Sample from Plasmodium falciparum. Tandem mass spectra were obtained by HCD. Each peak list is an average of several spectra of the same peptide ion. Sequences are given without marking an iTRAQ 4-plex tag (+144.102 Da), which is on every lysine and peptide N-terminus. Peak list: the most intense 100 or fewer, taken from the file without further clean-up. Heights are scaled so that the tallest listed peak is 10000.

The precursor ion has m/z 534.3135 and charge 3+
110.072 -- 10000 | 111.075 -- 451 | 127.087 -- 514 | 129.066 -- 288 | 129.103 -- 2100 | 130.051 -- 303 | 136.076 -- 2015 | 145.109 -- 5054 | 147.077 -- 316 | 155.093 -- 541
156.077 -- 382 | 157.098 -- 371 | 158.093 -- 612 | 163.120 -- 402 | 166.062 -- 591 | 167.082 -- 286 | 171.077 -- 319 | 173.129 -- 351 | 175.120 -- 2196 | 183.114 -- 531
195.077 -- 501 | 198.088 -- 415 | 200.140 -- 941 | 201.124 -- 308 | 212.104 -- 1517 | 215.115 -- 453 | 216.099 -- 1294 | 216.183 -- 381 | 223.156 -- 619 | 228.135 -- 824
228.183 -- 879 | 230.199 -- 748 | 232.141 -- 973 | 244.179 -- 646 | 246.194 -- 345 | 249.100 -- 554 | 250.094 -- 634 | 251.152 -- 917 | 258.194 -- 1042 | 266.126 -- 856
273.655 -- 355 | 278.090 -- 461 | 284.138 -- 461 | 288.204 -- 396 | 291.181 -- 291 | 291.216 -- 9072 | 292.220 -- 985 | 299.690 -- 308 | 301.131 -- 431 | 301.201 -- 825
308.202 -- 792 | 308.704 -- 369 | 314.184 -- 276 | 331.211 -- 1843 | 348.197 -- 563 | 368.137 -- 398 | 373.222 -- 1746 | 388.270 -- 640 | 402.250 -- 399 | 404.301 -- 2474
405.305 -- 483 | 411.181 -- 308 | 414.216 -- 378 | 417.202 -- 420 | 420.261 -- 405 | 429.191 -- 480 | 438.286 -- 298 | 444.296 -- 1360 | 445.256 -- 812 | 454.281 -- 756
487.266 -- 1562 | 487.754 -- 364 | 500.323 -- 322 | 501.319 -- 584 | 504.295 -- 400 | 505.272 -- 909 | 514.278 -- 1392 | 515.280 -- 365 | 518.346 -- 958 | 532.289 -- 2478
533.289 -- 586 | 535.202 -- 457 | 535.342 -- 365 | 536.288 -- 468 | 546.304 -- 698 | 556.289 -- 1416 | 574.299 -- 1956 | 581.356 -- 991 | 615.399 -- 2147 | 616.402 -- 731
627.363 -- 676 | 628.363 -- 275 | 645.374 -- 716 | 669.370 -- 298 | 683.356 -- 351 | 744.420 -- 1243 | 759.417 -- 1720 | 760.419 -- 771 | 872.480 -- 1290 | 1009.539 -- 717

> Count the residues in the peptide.
The peptide is 12 residues long.

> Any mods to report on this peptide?
No, none to report.

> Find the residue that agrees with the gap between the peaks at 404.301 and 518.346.
A gap of 114.045 fits asparagine (N), residue mass 114.043.

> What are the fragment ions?
145.109 intact tag
216.183 a1
244.179 b1
291.216 y1
292.220 y1 13C
299.690 y4-17^2
308.202 y4^2
308.704 y4^2 13C
331.211 b2
404.301 y2
405.305 y2 13C
445.256 b3
501.319 y3-17
504.295 a4
514.278 b4-18
515.280 b4-18 13C
518.346 y3
532.289 b4
533.289 b4 13C
615.399 y4
616.402 y4 13C
627.363 b5-18
628.363 b5-18 13C
645.374 b5
759.417 b6
760.419 b6 13C

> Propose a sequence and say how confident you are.
VSNSLNINPNIK - 0.99

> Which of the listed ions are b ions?
b1, b2, b3, b4, b5 and b6.

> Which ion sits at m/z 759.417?
The peak at m/z 759.417 is assigned to b6, which represents the first 6 residues (VSNSLN), charge 1+.